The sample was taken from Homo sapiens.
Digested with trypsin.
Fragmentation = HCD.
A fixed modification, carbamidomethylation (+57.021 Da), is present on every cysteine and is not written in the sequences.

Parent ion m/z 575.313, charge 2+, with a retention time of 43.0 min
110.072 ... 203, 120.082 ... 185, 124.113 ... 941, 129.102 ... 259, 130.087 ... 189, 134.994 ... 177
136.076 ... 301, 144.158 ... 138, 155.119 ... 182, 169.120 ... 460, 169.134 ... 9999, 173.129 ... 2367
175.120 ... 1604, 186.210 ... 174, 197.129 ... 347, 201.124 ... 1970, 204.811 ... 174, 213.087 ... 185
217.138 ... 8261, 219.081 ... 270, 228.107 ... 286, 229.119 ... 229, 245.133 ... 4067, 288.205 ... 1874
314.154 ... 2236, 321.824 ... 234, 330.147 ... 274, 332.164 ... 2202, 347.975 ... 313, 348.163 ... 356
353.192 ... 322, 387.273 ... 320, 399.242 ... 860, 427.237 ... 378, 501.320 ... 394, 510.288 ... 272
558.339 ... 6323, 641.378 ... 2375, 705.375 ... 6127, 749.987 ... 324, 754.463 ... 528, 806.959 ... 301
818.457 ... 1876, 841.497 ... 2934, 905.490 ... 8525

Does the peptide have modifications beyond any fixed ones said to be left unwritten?
Yes (oxidation on M5).

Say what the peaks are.
  905.49 y8
  217.14 a2
  558.34 y5
  705.38 y6
  245.13 b2
  841.50 y8-CH4SO
  641.38 y6-CH4SO
  173.13 SI-CO internal
  314.15 b3-H2O
  332.16 b3
  201.12 SI internal
  818.46 y7
  288.21 y2
  175.12 y1
  754.46 y7-CH4SO
  501.32 y4
  427.24 b4-H2O
  353.19 y6 2+
  387.27 y3
  219.08 MS internal

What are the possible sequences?
LMSIM(+15.99)GNVLR
Probability: 99%

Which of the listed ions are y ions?
y1, y2, y3, y4, y5, y6, y7 and y8.

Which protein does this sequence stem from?
Glucose-fructose oxidoreductase domain-containing protein 1 (GFOD1, Q9NXC2), residues 114 to 123.

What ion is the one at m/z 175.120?
m/z 175.120 = y1; the last residue (R), charge 1+.

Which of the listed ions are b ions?
b2 and b3.